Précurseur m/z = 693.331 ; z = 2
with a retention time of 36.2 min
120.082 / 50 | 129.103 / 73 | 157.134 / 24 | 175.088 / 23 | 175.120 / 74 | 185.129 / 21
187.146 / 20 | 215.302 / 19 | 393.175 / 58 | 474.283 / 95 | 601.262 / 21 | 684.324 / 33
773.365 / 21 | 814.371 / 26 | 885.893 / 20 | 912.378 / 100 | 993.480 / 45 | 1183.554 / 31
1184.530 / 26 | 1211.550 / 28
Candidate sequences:
1. LAADAGFEDLWR + a sodium ion in place of a proton (+21.982 Da) (site open) (40%)
Peak assignments:
y1 175.12
y3 474.28
y8 993.48
y10 2+ 601.26
b2 185.13
b4 393.18
b9 912.38
b11 1211.55
a2 157.13
prec-H2O 2+ 684.32
F immonium 120.08

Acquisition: Recorded for this sample: material: cells; genotype: wild type; treatment: electron donor: ethanol; dose: 20 mM; medium: sulfate basal medium with cobalt and vitamin B12; time: mid-exponential phase. The proteins were cleaved with trypsin. Fragmentation was carried out by HCD, with Orbitrap Exploris 480 as the instrument.